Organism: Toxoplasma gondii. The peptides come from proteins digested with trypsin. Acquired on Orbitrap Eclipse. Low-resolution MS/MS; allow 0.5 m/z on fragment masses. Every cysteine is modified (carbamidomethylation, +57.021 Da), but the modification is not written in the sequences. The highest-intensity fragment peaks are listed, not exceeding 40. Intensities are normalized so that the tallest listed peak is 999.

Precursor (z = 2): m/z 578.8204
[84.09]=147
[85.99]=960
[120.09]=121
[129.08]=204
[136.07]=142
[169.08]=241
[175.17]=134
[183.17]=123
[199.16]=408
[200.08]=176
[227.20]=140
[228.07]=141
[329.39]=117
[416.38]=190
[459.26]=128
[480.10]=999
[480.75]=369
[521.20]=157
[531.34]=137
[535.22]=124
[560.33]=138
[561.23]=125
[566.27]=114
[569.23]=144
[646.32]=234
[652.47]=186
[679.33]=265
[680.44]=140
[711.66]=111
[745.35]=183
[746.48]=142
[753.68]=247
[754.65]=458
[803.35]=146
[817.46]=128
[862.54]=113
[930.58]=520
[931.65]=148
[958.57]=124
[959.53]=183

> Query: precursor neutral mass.
Multiplying (m/z − 1.00728) by 2 gives a neutral mass of 1155.626 Da.

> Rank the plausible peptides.
LLGQVDDQLR 0.99

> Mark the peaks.
mz,ion
175.17,y1
199.16,a2
227.20,b2
416.38,y3
531.34,y4
646.32,y5
745.35,y6
930.58,y8
931.65,y8 M+1

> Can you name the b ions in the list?
b2.